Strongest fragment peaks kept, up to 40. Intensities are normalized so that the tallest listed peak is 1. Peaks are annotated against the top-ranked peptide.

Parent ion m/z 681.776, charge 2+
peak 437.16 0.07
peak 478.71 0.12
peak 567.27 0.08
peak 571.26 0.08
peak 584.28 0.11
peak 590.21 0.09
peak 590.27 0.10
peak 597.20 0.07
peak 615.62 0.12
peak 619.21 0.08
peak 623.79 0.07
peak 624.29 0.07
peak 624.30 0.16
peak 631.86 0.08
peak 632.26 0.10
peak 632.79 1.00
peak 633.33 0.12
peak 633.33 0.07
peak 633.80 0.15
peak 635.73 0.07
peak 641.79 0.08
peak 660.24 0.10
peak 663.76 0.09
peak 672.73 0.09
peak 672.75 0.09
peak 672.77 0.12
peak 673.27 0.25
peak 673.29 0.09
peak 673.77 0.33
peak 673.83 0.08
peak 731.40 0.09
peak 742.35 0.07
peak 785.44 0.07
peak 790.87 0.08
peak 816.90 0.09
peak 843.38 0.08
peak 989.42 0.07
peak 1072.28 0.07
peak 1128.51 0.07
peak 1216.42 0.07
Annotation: y5 (567.27); y6 (624.30); b10 (1216.42); b9-H3PO4 (989.42); prec-H3PO4 2+ (632.79); prec-H2O 2+ (672.77); prec-NH3 2+ (673.27); prec-NH3 2+ isotope (673.77)
Peptide candidates: {"DRNS(+79.97)WGGFSEK": "90%"}
Modified residues: phosphorylation on S4
Monoisotopic mass: 1361.5401 Da
Explained intensity: 42%
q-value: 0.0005
Species: Homo sapiens
Order taken from the database: D1-W5, G7-E10

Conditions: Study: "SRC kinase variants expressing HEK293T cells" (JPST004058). The sample is from Homo sapiens. Digestion: trypsin.